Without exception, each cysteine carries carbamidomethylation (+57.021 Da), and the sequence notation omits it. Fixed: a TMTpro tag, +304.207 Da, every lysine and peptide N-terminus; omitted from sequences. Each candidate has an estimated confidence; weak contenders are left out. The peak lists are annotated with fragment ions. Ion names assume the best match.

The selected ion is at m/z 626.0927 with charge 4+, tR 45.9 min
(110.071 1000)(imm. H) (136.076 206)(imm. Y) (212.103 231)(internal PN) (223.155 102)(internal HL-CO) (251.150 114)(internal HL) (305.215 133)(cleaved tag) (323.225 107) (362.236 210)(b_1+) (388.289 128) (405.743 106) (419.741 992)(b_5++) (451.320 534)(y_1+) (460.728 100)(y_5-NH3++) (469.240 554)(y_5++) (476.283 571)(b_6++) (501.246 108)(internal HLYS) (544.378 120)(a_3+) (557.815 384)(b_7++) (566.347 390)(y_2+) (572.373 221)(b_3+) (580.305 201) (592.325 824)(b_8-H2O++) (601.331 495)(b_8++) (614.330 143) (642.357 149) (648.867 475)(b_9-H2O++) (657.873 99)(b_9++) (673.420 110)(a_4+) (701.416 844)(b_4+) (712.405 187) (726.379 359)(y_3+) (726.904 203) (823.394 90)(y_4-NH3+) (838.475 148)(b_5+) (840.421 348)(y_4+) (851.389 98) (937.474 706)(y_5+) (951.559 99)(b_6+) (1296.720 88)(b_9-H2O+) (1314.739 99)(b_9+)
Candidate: GPLEHLYSLHIPNCDK
Match confidence: 99%
Precursor mass error: +0.9 ppm | Intensity explained: 89% | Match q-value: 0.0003 | Source protein: Insulin-like growth factor-binding protein 2 (Igfbp2, P47877) | Protein positions: 228-243 | Species: Mus musculus | Measured neutral mass: 2500.342 Da

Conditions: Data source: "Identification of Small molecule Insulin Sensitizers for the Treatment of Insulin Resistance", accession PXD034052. Species: Mus musculus. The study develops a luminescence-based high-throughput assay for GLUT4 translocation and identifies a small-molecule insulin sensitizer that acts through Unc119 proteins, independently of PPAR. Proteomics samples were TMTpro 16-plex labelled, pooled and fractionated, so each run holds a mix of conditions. Sample conditions: multiplex: pooled TMTpro-16plex channels of mixed experimental conditions. Enzymatic digestion was performed using trypsin. Data were collected with HCD fragmentation on Orbitrap Eclipse.